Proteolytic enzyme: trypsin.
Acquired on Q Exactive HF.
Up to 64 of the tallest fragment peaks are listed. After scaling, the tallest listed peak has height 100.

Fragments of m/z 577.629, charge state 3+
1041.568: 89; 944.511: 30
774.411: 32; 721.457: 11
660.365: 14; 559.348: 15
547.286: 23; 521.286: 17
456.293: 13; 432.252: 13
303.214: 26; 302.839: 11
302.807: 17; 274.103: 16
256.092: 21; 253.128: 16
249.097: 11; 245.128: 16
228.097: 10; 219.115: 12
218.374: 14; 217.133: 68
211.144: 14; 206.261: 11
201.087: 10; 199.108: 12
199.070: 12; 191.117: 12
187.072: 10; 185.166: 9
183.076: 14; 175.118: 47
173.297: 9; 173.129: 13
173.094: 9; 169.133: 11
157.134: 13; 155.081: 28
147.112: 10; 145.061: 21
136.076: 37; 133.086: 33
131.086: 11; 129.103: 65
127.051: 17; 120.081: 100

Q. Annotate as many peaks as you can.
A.
y1 +R 175.118
y2 +K 303.214
y3 +E 432.252
y4 +D 547.286
y5 +I 660.365
y6 +N 774.411
y8 +GL 944.511
y9 +P 1041.568
y9^2 521.286
b2 +GS 145.061
b3 +E 274.103
b2-H2O 127.051
b3-H2O 256.092
int(PG) 155.081
int(AT) 173.094
int(EA-H2O) 183.076
int(TP) 199.108
int(EA) 201.087
int(PF-CO) 217.133
int(PF) 245.128
immonium F 120.081

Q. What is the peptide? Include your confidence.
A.
* GSEATPFPGLNIDEKR: 99%

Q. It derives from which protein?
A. Dihydrolipoyl dehydrogenase (An07g06840, A0A254UGC9, Aspergillus niger), residues 191 to 206; it is shared, with other genes numbering 5.

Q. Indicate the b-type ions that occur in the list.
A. b2 and b3.

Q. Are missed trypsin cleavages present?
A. 1, on the C-terminal side of K15.